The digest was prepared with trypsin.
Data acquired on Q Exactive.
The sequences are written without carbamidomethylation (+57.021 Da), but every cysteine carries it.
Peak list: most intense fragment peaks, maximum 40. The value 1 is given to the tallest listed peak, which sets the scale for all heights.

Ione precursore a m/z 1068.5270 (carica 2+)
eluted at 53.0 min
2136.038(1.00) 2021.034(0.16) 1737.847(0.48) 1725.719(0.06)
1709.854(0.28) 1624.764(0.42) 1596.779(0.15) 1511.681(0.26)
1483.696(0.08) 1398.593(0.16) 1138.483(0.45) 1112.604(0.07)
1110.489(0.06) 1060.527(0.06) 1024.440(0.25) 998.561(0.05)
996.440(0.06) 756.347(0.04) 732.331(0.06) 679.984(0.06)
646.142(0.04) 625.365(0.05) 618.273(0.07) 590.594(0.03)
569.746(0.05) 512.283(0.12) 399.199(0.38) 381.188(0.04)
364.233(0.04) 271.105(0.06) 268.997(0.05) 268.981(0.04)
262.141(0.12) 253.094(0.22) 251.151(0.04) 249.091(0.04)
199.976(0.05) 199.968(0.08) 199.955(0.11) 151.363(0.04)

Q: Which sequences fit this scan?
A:
  DRMETVYENPYILIHDK (confidence 99%)

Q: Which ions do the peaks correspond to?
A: 2136.038 = parent, 1737.847 = b14, 1138.483 = b9, 1624.764 = b13, 399.199 = y3, 1709.854 = a14, 1511.681 = b12, 1024.440 = b8, 253.094 = int HD, 2021.034 = y16, 1398.593 = b11, 1596.779 = a13, 512.283 = y4, 262.141 = y2, 1483.696 = a12, 1112.604 = y9, 618.273 = b10(2+), 1110.489 = a9, 732.331 = b6, 996.440 = a8, 569.746 = b9(2+), 625.365 = y5, 998.561 = y8, 756.347 = b12(2+), 251.151 = int IH, 381.188 = y3-18, 364.233 = int LIH

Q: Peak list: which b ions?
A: b6, b8, b9, b10, b11, b12, b13 and b14.

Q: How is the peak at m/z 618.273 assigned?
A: The m/z 618.273 peak is b10(2+), meaning the first 10 residues (DRMETVYENP), charge 2+.